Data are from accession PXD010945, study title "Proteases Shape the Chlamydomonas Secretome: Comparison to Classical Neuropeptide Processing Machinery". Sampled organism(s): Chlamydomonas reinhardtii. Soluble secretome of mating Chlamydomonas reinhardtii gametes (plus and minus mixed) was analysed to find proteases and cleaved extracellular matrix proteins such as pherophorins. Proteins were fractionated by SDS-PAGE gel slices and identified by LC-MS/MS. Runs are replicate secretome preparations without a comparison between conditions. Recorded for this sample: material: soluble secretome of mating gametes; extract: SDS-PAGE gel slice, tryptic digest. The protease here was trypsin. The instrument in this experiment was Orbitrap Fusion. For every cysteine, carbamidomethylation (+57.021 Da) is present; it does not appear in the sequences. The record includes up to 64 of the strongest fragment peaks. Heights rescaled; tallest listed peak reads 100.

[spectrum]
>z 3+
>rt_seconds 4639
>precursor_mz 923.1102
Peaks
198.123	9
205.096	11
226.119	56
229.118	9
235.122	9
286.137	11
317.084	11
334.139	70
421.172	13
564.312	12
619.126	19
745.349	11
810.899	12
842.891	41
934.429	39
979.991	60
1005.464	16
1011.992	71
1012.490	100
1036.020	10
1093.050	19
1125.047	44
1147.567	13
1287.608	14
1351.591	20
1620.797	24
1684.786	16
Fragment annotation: y23(2+) M+1 at 1012.490, y23(2+) at 1011.992, b3 at 334.139, y23-CH4SO(2+) at 979.991, internal PQ at 226.119, y19(2+) at 842.891, y11 at 934.429, b16 at 1620.797, y16 at 1351.591, y12 at 1005.464, y19 at 1684.786, y16-CH4SO at 1287.608, internal PQPGAL at 564.312, b16(2+) at 810.899, b2 at 205.096, internal GEV at 286.137, b7 at 745.349, internal EV at 229.118, internal PQ-CO at 198.123
Ranked matches:
1) FGEVSPQPGALPHVGM[+15.9949]AAAGGGGSNVSSGR [0.90]
Modifications: oxidation on M16; Formula: C116H183N37O40S; Theoretical neutral mass: 2766.3144 Da; Error: -2.0 ppm; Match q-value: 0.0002; Source protein: JmjC domain-containing protein (CHLRE_03g175750v5, A0A2K3DXE4); Location: 254-283; Organism: Chlamydomonas reinhardtii; Observed mass: 2766.309 Da; Residues whose order the peaks leave open: F1-G2, V4-Q7, P8-L11, P12-V14, G15-M16, G20-R30